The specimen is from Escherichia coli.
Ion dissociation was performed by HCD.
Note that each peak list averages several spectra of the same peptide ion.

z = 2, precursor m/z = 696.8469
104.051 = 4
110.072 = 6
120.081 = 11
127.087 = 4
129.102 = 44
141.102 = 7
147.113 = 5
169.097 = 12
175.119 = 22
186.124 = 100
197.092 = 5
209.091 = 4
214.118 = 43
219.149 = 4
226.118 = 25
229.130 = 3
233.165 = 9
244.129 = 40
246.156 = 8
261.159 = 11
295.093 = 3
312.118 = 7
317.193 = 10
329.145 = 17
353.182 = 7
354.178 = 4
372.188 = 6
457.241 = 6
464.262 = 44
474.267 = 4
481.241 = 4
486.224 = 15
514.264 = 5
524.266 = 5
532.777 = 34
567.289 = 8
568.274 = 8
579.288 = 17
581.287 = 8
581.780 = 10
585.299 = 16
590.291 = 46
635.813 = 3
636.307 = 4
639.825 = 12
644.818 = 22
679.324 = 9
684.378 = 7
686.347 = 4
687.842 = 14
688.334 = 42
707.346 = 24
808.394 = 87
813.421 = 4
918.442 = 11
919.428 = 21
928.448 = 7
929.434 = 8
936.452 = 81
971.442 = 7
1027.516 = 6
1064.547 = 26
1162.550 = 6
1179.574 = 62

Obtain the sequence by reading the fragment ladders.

The precursor is at m/z 696.8469, its charge is 2+, and its neutral mass is 1391.679 Da.

y series, C-terminal residue first, counted from water plus a proton (19.018):
y1 175.119: +156.101 = R
y2 246.156: +71.037 = A
y3 317.193: +71.037 = A
y4 464.262: +147.069 = F
y5 579.288: +115.026 = D
y6 707.346: +128.058 = Q
y7 808.394: +101.048 = T
y8 936.452: +128.058 = Q
y9 1064.547: +128.095 = K
y10 1179.574: +115.027 = D
How far from the last y ion to MH+? 213.11 = a gap consistent with G + R, or N + V

From the N-terminus, the b series, with one proton (1.007) as its origin:
b2 214.118: +213.111 = a gap consistent with G + R, or N + V
b3 329.145: +115.027 = D
b4 457.241: +128.096 = K
b5 585.299: +128.058 = Q
b6 686.347: +101.048 = T
b8 929.434: +243.087 = a gap consistent with D + Q, or E + N, or G + W

So far the sequence reads {213.111}DKQTQDFAAR, with masses in place of the unread parts.

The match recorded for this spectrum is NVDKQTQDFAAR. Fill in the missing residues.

NV weighs 213.111, for the gap of 213.111.
Calculated mass 1391.679 Da; observed 1391.679 Da.

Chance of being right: 0.99
Fragment matches: 186.124 is a2, 808.394 is y7, 936.452 is y8, 1179.574 is y10, 590.291 is y10^2, 464.262 is y4, 214.118 is b2, 688.334 is p-17^2, 244.129 is int DK, 532.777 is y9^2, 1064.547 is y9, 707.346 is y6, 175.119 is y1, 919.428 is y8-17, 579.288 is y5, 329.145 is b3, 585.299 is b5, 687.842 is p-18^2, 639.825 is y11^2, 918.442 is y8-18, 120.081 is F immonium, 317.193 is y3, 581.780 is y10-17^2, 246.156 is y2, 929.434 is b8, 567.289 is b5-18, 568.274 is b5-17, 581.287 is y10-18^2, 312.118 is b3-17, 457.241 is b4, 372.188 is int DKQ, 1162.550 is y10-17, 197.092 is b2-17, 524.266 is y9-17^2, 354.178 is y6^2, 686.347 is b6, 229.130 is y2-17